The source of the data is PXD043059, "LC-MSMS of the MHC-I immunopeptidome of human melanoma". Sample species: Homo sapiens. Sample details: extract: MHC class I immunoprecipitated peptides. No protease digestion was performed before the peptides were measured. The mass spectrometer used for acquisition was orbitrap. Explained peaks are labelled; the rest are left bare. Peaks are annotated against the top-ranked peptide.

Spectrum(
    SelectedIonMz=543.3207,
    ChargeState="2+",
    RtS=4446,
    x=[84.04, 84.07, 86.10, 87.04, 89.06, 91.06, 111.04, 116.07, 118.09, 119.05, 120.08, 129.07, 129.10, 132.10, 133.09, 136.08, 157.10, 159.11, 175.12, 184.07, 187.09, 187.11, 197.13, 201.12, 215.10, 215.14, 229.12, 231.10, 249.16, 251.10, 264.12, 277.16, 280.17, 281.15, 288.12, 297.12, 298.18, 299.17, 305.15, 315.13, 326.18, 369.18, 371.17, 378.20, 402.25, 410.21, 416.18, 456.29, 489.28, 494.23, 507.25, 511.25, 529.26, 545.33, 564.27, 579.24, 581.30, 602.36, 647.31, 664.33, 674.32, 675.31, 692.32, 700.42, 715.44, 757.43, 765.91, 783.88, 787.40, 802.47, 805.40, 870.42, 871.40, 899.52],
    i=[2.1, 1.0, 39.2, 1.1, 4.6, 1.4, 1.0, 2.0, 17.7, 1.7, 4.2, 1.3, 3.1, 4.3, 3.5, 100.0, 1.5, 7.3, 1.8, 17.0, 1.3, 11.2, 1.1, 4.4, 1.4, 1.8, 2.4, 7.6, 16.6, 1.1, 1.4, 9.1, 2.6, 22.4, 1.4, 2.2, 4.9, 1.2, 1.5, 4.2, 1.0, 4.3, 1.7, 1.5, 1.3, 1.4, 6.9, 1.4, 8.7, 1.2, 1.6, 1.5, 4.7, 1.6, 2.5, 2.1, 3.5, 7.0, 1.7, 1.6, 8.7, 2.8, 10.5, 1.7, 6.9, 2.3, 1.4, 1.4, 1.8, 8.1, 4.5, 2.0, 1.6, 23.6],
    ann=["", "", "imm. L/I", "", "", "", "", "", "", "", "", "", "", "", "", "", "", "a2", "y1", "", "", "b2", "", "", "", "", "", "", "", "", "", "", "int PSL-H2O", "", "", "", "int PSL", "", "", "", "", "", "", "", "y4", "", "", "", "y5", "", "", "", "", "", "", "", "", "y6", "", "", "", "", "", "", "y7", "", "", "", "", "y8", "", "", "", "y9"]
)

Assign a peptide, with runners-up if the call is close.
SVPSLISGLGR, confident, 99%

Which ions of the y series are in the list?
y1, y4, y5, y6, y7, y8 and y9.